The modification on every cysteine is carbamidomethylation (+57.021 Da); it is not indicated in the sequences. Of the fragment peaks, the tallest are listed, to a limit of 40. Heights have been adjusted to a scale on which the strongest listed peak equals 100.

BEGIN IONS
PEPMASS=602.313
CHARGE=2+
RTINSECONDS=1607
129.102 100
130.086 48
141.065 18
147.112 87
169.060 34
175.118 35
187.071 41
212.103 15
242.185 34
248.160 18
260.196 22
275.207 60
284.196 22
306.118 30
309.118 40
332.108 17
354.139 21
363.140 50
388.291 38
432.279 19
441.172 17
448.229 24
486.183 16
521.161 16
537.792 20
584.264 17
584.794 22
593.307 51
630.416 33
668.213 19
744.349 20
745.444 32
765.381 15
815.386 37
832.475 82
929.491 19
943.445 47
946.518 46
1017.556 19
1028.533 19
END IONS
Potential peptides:
1) EGANSDEILKK, 99%
Chemical formula: C50H86N14O20
Monoisotopic mass: 1202.6143 Da
From protein: Serine/threonine-protein kinase 31 (STK31, Q9BXU1)
Taxon: Homo sapiens
Precursor neutral mass: 1202.611 Da
Identified fragments: 129.102 is y1-H2O, 130.086 is y1-NH3, 147.112 is y1, 169.060 is b2-H2O, 187.071 is b2, 242.185 is internal LK, 275.207 is y2, 332.108 is internal SDE, 354.139 is b4-H2O, 388.291 is y3, 441.172 is b5-H2O, 537.792 is y10 2+, 593.307 is precursor-H2O 2+, 630.416 is y5, 745.444 is y6, 832.475 is y7, 929.491 is y8-NH3, 946.518 is y8, 1017.556 is y9

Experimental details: The biological material was derived from Homo sapiens. Experimental condition: clinical group: histologically normal; time: adult; material: ovary; extract: SDS-PAGE gel protein fractionation; method: gel fractionation, LTQ Orbitrap Elite; fraction: 07. Protein cleavage by trypsin. MS/MS fragmentation: HCD.